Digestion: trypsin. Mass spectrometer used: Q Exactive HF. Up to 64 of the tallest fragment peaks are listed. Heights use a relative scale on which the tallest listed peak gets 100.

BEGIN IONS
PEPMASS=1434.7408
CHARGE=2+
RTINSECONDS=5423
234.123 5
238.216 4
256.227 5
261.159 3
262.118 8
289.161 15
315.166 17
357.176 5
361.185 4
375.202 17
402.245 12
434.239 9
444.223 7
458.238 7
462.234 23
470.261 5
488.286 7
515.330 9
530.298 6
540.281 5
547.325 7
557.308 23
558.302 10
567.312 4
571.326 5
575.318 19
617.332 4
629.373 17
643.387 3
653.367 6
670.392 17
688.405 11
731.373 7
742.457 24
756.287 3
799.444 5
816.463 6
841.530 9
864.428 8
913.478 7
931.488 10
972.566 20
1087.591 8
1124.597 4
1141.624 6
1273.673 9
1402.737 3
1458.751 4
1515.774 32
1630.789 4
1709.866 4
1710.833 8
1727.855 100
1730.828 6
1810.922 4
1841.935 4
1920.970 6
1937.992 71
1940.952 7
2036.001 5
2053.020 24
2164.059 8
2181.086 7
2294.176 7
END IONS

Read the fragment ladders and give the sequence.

The precursor at m/z 1434.7408, charge 2+, has a neutral mass of 2867.467 Da.

y fragments, read from the C-terminus, starting with one water and one proton (19.018):
y2 289.161: +270.143 = a gap that could be N + R
y3 402.245: +113.084 = L/I
y4 515.330: +113.085 = L/I
y5 629.373: +114.043 = N
y6 742.457: +113.084 = L/I
y7 841.530: +99.073 = V
y8 972.566: +131.036 = M
y9 1087.591: +115.025 = D
y10 1273.673: +186.082 = W
y12 1458.751: +185.078 = a gap that could be A + N, or G + Q
y13 1515.774: +57.023 = G
y14 1630.789: +115.015 = D
y15 1727.855: +97.066 = P
y17 1937.992: +210.137 = a gap that could be L/I + P
y18 2053.020: +115.028 = D
y19 2181.086: +128.066 = Q
y20 2294.176: +113.090 = L/I
Last y ion to MH+: 574.30 = a stretch of undetermined residues

Here is the b series, read from the N-terminus and starting from a proton (1.007):
b? 315.166: +314.159 = a gap that could be K + W
b? 462.234: +147.068 = F
b? 575.318: +113.084 = L/I
b? 688.405: +113.087 = L/I
b? 816.463: +128.058 = Q
b? 931.488: +115.025 = D
b? 1141.624: +210.136 = a gap that could be L/I + P

What the steps support is (314.159 Da)FLLQD(210.136 Da)PDG(185.078 Da)WDMVLNLL(270.143 Da); they leave the rest open. I and L are not distinguished.

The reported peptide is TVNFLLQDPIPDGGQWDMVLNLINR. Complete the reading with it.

314.159: TVN, 314.159 by calculation
210.136: PI, 210.137 by calculation
185.078: GQ, 185.080 by calculation
270.143: NR, 270.144 by calculation
The whole peptide comes to 2867.464 Da, against 2867.467 measured.

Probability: 99%
Annotation: 1727.855 -> y15 | 1937.992 -> y17 | 1515.774 -> y13 | 742.457 -> y6 | 2053.020 -> y18 | 462.234 -> b4 | 557.308 -> b5-H2O | 972.566 -> y8 | 575.318 -> b5 | 375.202 -> int NFL | 629.373 -> y5 | 315.166 -> b3 | 670.392 -> b6-H2O | 289.161 -> y2 | 402.245 -> y3 | 688.405 -> b6 | 931.488 -> b8 | 515.330 -> y4 | 841.530 -> y7 | 434.239 -> a4 | 1273.673 -> y10 | 1087.591 -> y9 | 2164.059 -> y19-NH3 | 262.118 -> int NF | 864.428 -> y15^2 | 1710.833 -> y15-NH3 | 488.286 -> int NFLL | 444.223 -> b4-H2O | 2181.086 -> y19 | 913.478 -> b8-H2O | 2294.176 -> y20 | 547.325 -> a5 | 1920.970 -> y17-NH3 | 1141.624 -> b10 | 816.463 -> b7 | 357.176 -> int LQD | 234.123 -> int NF-CO | 2036.001 -> y18-NH3 | 470.261 -> int LLQD | 1458.751 -> y12 | 1630.789 -> y14 | 361.185 -> int VNF | 1124.597 -> b10-NH3 | 261.159 -> int FL